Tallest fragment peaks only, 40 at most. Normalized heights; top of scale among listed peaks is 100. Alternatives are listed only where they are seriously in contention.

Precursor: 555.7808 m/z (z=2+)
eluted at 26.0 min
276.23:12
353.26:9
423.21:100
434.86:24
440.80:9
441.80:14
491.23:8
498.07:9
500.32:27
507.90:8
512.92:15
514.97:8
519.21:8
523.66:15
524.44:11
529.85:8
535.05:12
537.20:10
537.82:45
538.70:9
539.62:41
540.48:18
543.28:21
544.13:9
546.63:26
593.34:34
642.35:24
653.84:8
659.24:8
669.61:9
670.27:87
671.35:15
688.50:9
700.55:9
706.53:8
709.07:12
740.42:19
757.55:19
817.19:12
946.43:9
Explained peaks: y2 (276.23), b3-H2O (353.26), y3 (423.21), y7 2+ (434.86), y8 2+ (491.23), b4-H2O (500.32), y5 (593.34), b6-H2O (670.27), b6 (688.50), y6 (740.42), b8-H2O (946.43)
Peptide: ELQM[Oxidation]GIFEK - very high
Molecular formula: C49H79N11O16S
Theoretical neutral mass: 1109.5427 Da
Bonds covered: 6 of 8
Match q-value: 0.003
Taxon: Trypanosoma brucei
Neutral mass: 1109.547 Da

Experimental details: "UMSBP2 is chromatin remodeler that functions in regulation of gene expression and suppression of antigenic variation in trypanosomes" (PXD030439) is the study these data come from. Source species: Trypanosoma brucei. Proteins were subjected to digestion with trypsin. Spectra were acquired by CID fragmentation; the instrument was LTQ Orbitrap. Fragments were measured at unit resolution, so match them within 0.5 m/z.